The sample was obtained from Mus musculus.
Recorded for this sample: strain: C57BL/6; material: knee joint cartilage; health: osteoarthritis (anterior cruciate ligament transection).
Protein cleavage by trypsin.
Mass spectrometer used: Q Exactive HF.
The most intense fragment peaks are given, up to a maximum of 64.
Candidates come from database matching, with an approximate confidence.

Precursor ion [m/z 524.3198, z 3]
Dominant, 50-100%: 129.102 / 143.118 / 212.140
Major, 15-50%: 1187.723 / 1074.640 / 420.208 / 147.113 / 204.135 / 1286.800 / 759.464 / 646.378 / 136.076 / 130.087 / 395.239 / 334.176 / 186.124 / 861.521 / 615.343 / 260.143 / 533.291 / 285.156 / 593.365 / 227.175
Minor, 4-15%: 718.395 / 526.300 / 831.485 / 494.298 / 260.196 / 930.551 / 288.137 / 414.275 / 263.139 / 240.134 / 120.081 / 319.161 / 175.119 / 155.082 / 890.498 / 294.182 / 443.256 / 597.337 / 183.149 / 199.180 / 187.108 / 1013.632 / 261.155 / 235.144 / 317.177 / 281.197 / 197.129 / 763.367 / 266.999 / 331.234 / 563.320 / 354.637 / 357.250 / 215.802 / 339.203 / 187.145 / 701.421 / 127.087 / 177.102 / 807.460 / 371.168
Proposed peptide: (cam)-LNVLGRPGPPVGPIK
Probability: 0.75
Other contenders: something unlisted, 0.25
Neutral mass: 1569.938 Da
What each peak is: 147.113 is y1; 260.196 is y2; 357.250 is y3; 414.275 is y4; 861.521 is y9; 1074.640 is y11; 1187.723 is y12; 1286.800 is y13; 285.156 is b2; 129.102 is y1-H2O; 130.087 is y1-NH3; 593.365 is y6-NH3; 395.239 is b7-H2O++; 143.118 is a1; 294.182 is int(PPV)